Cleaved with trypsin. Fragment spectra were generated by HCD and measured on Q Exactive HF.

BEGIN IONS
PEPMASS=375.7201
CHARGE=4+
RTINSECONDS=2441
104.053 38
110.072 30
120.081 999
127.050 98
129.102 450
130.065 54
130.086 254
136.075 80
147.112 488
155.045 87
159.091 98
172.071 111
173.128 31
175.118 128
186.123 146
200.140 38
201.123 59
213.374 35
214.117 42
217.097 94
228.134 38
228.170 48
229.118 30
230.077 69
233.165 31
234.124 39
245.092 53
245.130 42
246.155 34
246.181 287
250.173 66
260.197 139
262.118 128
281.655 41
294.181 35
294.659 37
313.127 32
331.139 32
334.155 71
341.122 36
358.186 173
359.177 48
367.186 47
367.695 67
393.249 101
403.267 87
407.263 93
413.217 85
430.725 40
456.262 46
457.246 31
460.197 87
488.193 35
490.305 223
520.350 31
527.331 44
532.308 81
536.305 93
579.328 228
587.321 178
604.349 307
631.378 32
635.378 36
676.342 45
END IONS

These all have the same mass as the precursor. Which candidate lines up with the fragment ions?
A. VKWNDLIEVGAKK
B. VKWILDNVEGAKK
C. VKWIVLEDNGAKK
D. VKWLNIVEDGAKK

Which one? B, VKWILDNVEGAKK. b and y ion matches: 4 for A, 7 for B, 4 for C and 4 for D.

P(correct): 99%
Fragment assignments: {"y1-H2O": 129.102, "y1-NH3": 130.086, "y1": 147.112, "W immonium": 159.091, "b2": 228.170, "y4": 403.267, "y8 2+": 430.725, "b4": 527.331, "y5": 532.308, "y6": 631.378}